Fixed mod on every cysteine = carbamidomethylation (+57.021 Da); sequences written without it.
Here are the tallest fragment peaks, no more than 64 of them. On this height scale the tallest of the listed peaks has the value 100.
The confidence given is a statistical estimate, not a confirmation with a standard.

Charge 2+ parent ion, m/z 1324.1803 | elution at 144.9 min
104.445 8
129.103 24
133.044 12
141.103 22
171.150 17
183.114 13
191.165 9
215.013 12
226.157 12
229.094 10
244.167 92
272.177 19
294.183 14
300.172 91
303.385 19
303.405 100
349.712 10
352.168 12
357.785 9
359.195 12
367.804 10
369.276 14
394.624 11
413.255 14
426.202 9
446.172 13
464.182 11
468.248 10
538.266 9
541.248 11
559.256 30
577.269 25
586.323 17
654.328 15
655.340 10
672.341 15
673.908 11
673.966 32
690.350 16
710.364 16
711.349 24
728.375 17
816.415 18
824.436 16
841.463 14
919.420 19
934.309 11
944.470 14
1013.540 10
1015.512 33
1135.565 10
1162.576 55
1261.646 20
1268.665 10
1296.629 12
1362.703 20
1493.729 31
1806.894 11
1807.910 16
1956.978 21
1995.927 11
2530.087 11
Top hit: IWISNGGIAEIMTVFAQTEQVDPK
Estimated confidence: 0.99
Modified residues: none; Elemental formula: C119H187N29O37S; Calculated mass: 2646.3363 Da; Matched intensity: 50%; Measured neutral mass: 2646.346 Da
Ion assignments:
y2	244.17
b2	300.17
y10	1162.58
y9	1015.51
y13	1493.73
b7-NH3	711.35
y1-H2O	129.10
y12	1362.70
y11	1261.65
a2	272.18
y7	816.42
y5	586.32
b7	728.38
y16 iso1	1807.91
b7-H2O	710.36
b8-NH3	824.44
b6-NH3	654.33
y8	944.47
b3	413.26
b8	841.46
y3	359.20
y2-H2O	226.16
y16	1806.89
internal NGG	229.09

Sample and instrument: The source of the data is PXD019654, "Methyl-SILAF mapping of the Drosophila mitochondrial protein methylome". Taxonomy: Drosophila melanogaster. The protein sample was treated with trypsin for digestion. Fragmentation by HCD.